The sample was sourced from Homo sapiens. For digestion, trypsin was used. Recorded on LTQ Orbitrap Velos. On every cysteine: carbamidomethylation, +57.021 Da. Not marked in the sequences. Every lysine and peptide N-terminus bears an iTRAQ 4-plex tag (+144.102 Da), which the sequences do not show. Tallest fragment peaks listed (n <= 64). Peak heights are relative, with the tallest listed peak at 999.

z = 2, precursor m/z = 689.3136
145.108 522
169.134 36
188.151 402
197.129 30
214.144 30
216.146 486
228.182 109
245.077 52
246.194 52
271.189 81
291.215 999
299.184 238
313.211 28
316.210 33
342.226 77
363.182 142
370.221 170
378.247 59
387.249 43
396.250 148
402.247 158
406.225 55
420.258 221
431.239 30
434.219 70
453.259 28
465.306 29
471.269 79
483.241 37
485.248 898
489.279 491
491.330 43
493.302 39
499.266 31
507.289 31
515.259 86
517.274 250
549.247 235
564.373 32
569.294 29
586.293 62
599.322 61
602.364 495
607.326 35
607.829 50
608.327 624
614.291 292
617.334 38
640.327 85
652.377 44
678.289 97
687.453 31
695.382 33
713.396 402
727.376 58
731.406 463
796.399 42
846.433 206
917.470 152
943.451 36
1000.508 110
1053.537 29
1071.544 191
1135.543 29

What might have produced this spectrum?
AM(ox)ADELS(ph)EK
Confidence in the match: near certain, 99%

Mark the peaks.
291.215 = y1, 485.248 = b4-CH4SO, 145.108 = cleaved tag, 602.364 = y4-H3PO4, 489.279 = y3-H3PO4, 216.146 = b1, 731.406 = y5-H3PO4, 188.151 = a1, 614.291 = b5-CH4SO, 299.184 = b2-CH4SO, 549.247 = b4, 420.258 = y2, 846.433 = y6-H3PO4, 370.221 = b3-CH4SO, 402.247 = y2-H2O, 917.470 = y7-H3PO4, 363.182 = b2, 678.289 = b5, 640.327 = prec-H3PO4²⁺, 434.219 = b3, 727.376 = b6-CH4SO, 406.225 = a3, 245.077 = int. DE

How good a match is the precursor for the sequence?
The calculated m/z comes out at 689.3142, for an error of -0.9 ppm.

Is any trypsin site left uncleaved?
The peptide contains none.

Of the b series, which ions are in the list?
b1, b2, b3, b4 and b5.

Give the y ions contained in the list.
y1 and y2.